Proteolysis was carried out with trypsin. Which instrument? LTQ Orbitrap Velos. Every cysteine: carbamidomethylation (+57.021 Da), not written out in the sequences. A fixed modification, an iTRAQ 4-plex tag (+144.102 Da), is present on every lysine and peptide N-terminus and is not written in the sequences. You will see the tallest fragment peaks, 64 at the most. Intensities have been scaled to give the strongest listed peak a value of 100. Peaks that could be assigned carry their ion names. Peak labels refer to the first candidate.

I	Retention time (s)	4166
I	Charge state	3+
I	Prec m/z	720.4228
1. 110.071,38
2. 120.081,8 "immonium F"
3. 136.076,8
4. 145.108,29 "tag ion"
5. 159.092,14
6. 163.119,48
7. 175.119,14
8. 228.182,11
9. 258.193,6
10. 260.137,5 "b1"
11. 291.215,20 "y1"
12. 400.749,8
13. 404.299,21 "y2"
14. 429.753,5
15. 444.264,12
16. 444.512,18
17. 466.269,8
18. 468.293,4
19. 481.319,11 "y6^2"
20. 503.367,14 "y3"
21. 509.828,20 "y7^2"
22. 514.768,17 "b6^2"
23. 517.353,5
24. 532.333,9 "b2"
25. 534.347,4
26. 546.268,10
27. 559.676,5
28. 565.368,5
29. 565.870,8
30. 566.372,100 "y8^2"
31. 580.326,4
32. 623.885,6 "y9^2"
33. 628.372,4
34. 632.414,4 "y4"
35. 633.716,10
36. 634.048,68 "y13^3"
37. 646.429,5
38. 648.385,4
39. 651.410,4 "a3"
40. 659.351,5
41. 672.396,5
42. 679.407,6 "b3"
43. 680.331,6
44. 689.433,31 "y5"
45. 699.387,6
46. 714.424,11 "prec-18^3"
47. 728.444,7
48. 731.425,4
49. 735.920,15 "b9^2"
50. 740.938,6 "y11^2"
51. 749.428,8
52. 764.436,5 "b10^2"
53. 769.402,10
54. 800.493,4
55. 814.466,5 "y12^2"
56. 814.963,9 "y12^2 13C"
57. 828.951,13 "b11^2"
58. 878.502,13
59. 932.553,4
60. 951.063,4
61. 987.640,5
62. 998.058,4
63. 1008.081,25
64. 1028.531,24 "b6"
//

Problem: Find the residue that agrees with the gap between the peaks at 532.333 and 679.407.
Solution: The distance between the peaks is 147.074, which fits the residue mass of phenylalanine (F), 147.068.

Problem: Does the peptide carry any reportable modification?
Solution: No, none.

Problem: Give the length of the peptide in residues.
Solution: 14 residues long.

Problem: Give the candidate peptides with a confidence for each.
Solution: DKFSFDLGKGEVIK
Estimated probability: 99%